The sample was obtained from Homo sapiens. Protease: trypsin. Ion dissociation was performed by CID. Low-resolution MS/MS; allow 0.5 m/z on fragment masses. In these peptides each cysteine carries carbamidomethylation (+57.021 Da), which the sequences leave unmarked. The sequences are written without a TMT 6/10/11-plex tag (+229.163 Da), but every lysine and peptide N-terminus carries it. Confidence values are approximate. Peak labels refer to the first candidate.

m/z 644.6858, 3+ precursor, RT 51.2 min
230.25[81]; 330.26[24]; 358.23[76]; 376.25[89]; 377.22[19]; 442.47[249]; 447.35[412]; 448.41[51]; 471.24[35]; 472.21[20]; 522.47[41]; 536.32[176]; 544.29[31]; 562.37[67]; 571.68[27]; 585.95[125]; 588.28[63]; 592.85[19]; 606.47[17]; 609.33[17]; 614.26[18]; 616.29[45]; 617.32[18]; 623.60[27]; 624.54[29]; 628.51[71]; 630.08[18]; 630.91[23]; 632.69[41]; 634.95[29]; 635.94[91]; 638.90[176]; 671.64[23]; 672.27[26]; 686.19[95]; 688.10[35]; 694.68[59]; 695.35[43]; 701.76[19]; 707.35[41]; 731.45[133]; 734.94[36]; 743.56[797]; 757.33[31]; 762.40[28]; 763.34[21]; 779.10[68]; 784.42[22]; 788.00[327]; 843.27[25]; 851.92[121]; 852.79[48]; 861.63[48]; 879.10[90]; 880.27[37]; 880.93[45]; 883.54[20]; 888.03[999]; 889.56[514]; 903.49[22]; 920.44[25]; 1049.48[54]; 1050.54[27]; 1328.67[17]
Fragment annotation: none made
Candidate: no peptide assigned